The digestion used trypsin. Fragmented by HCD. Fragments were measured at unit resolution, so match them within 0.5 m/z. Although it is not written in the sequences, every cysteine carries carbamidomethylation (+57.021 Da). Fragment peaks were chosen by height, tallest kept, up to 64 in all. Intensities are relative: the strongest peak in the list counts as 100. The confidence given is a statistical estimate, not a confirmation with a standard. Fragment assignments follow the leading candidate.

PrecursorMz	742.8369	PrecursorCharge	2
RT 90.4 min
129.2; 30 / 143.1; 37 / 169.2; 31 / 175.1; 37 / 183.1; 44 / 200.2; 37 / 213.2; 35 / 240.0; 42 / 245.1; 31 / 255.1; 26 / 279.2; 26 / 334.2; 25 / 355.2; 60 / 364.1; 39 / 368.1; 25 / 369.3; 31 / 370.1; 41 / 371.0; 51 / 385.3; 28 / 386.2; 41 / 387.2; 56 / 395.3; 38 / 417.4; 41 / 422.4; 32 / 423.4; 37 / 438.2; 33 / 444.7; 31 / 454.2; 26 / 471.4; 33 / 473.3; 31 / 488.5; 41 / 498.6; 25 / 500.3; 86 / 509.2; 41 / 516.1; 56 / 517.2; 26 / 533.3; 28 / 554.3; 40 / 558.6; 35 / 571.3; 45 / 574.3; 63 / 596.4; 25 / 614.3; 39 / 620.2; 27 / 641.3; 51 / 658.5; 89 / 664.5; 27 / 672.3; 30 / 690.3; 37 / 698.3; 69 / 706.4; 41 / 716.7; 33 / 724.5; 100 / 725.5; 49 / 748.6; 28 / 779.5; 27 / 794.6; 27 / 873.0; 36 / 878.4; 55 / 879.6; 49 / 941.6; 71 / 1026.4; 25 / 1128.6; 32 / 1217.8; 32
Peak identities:
175.1 y1
213.2 b2
387.2 y3
471.4 y8²⁺
500.3 y4
571.3 y5
641.3 b6
658.5 y6
941.6 y8
Top hit: [-17.0265]-QTTDDPWSALPDR
Estimated probability: 0.99
Alternative assignments: none found
Formula: C64H93N17O24 | Calculated monoisotopic mass: 1483.6579 Da | Precursor mass error: +0.9 ppm | Explained intensity: 20% | Organism: Deinococcus radiodurans | Neutral mass: 1483.659 Da